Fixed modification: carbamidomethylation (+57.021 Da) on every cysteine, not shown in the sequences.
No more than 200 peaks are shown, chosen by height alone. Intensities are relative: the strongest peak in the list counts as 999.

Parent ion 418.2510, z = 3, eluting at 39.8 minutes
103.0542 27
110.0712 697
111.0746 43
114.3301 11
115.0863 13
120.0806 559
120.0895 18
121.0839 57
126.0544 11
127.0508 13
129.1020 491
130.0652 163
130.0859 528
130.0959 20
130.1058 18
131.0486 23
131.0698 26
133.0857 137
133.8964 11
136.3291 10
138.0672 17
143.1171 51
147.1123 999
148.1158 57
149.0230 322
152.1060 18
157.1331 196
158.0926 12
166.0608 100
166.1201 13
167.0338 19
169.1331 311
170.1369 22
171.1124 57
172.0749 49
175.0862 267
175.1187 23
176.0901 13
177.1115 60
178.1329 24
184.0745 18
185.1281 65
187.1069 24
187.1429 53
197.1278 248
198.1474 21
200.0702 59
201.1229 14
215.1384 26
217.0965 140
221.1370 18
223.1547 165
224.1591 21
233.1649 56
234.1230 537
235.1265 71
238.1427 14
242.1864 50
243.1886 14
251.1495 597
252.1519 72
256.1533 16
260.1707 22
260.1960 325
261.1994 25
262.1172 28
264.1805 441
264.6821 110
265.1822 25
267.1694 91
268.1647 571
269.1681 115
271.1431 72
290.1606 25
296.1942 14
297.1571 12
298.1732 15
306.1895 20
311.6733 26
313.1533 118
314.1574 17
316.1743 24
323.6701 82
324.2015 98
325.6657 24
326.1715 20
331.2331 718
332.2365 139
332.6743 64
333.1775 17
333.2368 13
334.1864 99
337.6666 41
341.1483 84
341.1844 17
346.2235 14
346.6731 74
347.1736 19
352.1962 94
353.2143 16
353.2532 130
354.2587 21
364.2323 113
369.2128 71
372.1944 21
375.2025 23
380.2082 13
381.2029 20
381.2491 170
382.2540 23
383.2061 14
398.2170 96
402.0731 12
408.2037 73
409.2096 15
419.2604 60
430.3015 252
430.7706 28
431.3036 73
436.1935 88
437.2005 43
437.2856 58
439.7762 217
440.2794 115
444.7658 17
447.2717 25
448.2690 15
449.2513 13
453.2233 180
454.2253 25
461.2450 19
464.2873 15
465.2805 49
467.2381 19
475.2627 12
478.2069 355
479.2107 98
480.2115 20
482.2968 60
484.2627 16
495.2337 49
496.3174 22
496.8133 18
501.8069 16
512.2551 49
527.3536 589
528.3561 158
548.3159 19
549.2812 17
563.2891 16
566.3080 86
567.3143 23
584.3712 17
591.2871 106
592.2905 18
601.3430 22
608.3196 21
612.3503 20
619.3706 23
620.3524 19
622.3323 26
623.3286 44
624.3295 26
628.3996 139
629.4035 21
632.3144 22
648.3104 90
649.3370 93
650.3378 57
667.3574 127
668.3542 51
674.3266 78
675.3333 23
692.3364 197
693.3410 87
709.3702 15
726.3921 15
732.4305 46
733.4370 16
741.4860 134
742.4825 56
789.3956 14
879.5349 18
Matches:
1. NFLHLTPVAIK | 99%
Formula: C60H97N15O14
Calculated mass: 1251.7339 Da
Precursor error: -2.2 ppm
Explained intensity: 67%
Cleavages seen: 9 of 10
Protein: Small ribosomal subunit protein mS35 (MRPS35, P82673)
Residues: 110-120
Organism: Homo sapiens
Precursor neutral mass: 1251.731 Da
Residues whose order the peaks leave open: N1-F2
Fragment ions:
110.0712: imm. H
111.0746: imm. H+i
120.0806: imm. F
121.0839: imm. F+i
129.1020: y1-H2O
130.0859: y1-NH3
143.1171: int VA-CO
147.1123: y1
148.1158: y1+i
157.1331: int AI-CO
166.1201: y3²⁺
169.1331: int PV-CO
170.1369: int PV-CO+i
171.1124: int VA
185.1281: int AI
187.1429: int LT-CO
197.1278: int PV
215.1384: int LT
223.1547: int LH-CO
224.1591: int LH-CO+i
234.1230: a2
235.1265: a2+i
242.1864: y2-H2O
243.1886: y2-H2O+i
251.1495: int LH
252.1519: int LH+i
260.1960: y2
261.1994: y2+i
262.1172: b2
264.1805: y5²⁺
264.6821: y5²⁺+i
265.1822: y5²⁺+2i
268.1647: int PVA
269.1681: int PVA+i
298.1732: int TPV
306.1895: y6-NH3²⁺
331.2331: y3
332.2365: y3+i
333.2368: y3+2i
334.1864: int HLT-H2O
352.1962: int HLT
364.2323: int LHL
369.2128: int TPVA
375.2025: b3
381.2491: int PVAI
382.2540: int PVAI+i
398.2170: int FLH
430.3015: y4
430.7706: y8-H2O²⁺
431.3036: y4+i
439.7762: y8²⁺
440.2794: y8²⁺+i
449.2513: int HLTP
465.2805: int LHLT
484.2627: a4
495.2337: b4-NH3
496.3174: y9²⁺
512.2551: b4
527.3536: y5
528.3561: y5+i
608.3196: b5-NH3
628.3996: y6
629.4035: y6+i
709.3702: b6-NH3
726.3921: b6
741.4860: y7
742.4825: y7+i

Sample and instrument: Material from Homo sapiens was analysed. Sample conditions: run type: fraction series; strain: HCCLM3; material: cells; health: hepatocellular carcinoma; method: Q Exactive, data-dependent LC-MS/MS. Ion dissociation was performed by HCD.